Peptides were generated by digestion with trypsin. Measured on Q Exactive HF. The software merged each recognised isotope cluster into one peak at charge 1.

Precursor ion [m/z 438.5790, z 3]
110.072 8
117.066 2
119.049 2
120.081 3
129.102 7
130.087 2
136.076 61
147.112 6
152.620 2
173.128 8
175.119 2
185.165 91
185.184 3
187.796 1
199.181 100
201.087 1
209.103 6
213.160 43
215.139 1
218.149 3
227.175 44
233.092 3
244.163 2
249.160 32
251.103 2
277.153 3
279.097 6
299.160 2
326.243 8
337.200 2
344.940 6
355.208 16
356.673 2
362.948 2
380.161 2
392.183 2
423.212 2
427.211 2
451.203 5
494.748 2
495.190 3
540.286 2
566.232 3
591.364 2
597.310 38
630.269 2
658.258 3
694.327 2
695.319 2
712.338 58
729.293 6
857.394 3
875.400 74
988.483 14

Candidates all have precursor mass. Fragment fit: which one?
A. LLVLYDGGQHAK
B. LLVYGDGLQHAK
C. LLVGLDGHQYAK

A, namely LLVLYDGGQHAK.

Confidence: very high
Fragment assignments: 199.181 a2 | 185.165 int LV-CO | 875.400 y8 | 136.076 Imm-Y | 712.338 y7 | 227.175 b2 | 213.160 int LV | 597.310 y6 | 249.160 int LY-CO | 355.208 y3 | 988.483 y9 | 326.243 b3 | 110.072 Imm-H | 129.102 y1-H2O | 279.097 int YD | 147.112 y1 | 209.103 int HA | 277.153 int LY | 218.149 y2 | 857.394 y8-H2O | 694.327 y7-H2O | 130.087 y1-NH3 | 251.103 int YD-CO | 695.319 y7-NH3 | 299.160 y6 2+ | 356.673 y7 2+ | 337.200 y3-H2O | 392.183 int LYD | 540.286 y5 | 494.748 y9 2+